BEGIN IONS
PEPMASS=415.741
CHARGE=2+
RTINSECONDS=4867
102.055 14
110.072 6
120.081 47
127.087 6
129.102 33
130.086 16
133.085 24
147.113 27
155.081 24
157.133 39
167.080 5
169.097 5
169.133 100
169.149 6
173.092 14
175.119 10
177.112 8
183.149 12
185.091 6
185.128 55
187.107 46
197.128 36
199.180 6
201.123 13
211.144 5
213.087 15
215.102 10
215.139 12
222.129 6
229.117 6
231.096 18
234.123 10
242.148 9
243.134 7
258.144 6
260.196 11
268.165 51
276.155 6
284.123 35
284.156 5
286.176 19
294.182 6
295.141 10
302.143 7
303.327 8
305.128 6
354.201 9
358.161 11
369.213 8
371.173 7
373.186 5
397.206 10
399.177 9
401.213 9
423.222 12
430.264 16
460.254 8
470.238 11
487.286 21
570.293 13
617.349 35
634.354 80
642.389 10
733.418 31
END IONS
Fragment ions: 147.113 (y1), 430.264 (y4), 487.286 (y5), 634.354 (y6), 733.418 (y7), 197.128 (b2), 401.213 (b4), 129.102 (y1-H2O), 130.086 (y1-NH3), 169.133 (a2), 120.081 (Imm-F)
Peptide call: PVFGPSVK
Assignment confidence: 99%
Modifications: none
Formula: C40H63N9O10
Monoisotopic mass: 829.4698 Da
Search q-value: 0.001
Neutral mass: 829.467 Da
Order taken from the database: P5-V7

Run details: Peptides were produced with trypsin as the protease. For these spectra the fragmentation method was HCD.